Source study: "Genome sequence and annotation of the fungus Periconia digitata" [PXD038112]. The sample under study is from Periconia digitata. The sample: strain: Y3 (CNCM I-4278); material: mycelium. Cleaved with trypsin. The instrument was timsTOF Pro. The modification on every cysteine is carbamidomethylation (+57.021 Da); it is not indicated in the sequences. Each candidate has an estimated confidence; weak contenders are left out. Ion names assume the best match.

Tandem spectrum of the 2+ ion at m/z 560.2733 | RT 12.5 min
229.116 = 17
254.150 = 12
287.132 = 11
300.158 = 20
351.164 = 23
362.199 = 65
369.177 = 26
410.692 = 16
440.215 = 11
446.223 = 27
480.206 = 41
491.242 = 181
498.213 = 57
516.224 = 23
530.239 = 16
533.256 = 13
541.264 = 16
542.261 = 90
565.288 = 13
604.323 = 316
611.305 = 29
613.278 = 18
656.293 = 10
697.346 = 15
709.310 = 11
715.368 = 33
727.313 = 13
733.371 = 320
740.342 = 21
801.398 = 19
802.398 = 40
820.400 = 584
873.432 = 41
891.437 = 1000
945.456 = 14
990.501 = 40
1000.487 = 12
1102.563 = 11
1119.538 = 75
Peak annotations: y9 at 891.437, y8 at 820.400, y7 at 733.371, y6 at 604.323, y5 at 491.242, p at 1119.538, y4 at 362.199, b5-H2O at 498.213, y9-H2O at 873.432, y8-H2O at 802.398, y10 at 990.501, y7-H2O at 715.368, b6-H2O at 611.305, y9(2+) at 446.223, b4-H2O at 369.177, b5 at 516.224, b7-H2O at 740.342, b3 at 300.158, b2 at 229.116
Match: EVASEIEGSAK
Posterior probability: 99%
Modifications: none | Monoisotopic mass: 1118.5455 Da | Precursor mass error: -12.0 ppm | Bonds covered: 7 of 10 | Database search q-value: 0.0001 | Protein match: NAD(P)-binding protein (PDIGIT_LOCUS15416, A0A9W4UTS8) | Protein positions: 101-111 | Species: Periconia digitata | Measured neutral mass: 1118.532 Da